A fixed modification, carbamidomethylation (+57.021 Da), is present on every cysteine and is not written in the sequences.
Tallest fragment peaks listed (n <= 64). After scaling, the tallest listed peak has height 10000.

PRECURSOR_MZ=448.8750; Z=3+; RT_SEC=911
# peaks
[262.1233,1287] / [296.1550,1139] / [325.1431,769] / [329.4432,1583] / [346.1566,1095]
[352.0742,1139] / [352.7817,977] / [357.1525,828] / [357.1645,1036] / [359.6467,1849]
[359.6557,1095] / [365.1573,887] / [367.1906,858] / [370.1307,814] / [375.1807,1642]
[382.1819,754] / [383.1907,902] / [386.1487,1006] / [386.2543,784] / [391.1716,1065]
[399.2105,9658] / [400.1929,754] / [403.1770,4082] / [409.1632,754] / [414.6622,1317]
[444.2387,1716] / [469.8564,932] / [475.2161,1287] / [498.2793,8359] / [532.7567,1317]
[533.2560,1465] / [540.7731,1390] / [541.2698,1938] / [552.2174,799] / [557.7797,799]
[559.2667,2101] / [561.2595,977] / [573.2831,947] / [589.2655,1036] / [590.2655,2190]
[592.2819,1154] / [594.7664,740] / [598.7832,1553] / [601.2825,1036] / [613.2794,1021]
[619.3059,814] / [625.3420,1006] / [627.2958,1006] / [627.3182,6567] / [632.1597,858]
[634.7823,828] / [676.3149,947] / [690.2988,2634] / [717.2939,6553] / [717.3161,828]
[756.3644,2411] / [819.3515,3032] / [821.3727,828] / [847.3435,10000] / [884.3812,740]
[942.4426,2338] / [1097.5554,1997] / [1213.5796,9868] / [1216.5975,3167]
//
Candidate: MDRWEEVSHR
Confidence: 99%
Modifications: none | Chemical formula: C56H85N19O18S | Theoretical neutral mass: 1343.6041 Da | Precursor mass error: -0.7 ppm | Backbone bonds with an ion: 6 of 9 | Protein match: CTP synthase (pyrG, Q57D05) | Residues: 273-282 | Species: Brucella abortus | Measured neutral mass: 1343.603 Da | Residues whose order the peaks leave open: D2-R3, S8-R10
What each peak is: 399.2105 y(3); 498.2793 y(4); 627.3182 y(5); 756.3644 y(6); 942.4426 y(7); 1213.5796 y(9); 403.1770 b(3); 359.6557 b(5)(2+); 847.3435 b(6); 382.1819 y(3)-NH3; 540.7731 y(8)-H2O(2+); 541.2698 y(8)-NH3(2+); 598.7832 y(9)-NH3(2+); 386.1487 b(3)-NH3; 375.1807 a(3); 819.3515 a(6)

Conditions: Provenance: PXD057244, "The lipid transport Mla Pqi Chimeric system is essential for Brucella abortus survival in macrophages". Species: Brucella abortus. Sample conditions: material: cell lysate; extract: Strep-tag affinity pull-down of MpcA (MagStrep XT beads). The protease here was trypsin. The instrument was timsTOF Pro.